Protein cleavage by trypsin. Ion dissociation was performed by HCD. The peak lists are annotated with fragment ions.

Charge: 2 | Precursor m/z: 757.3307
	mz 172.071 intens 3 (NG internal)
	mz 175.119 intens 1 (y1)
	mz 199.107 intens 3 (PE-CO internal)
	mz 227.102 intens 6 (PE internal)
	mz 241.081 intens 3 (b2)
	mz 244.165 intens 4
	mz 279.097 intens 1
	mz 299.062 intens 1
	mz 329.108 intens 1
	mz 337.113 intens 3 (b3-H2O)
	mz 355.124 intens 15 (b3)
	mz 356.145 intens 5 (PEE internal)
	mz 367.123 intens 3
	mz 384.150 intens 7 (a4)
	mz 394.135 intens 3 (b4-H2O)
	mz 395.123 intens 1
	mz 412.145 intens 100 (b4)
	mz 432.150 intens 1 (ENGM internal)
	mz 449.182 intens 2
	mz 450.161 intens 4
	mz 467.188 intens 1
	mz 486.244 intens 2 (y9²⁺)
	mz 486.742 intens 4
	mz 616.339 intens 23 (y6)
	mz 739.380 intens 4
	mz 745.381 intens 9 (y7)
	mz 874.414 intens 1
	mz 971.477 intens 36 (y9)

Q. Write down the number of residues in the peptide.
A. Number of residues: 14.

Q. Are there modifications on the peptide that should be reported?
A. Yes, this peptide has cyclisation to pyroglutamate on the N-terminus.

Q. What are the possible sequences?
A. (-17.03)-QENGMPEEPATTAR
Conf.: almost certain
Other candidates: none close

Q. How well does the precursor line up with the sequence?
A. The calculated m/z equals 757.3330; accordingly, the error equals -3.1 ppm.

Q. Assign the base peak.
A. m/z 412.145 represents b4, namely the first 4 residues (QENG), charge 1+.

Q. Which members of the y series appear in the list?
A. y1, y6, y7 and y9.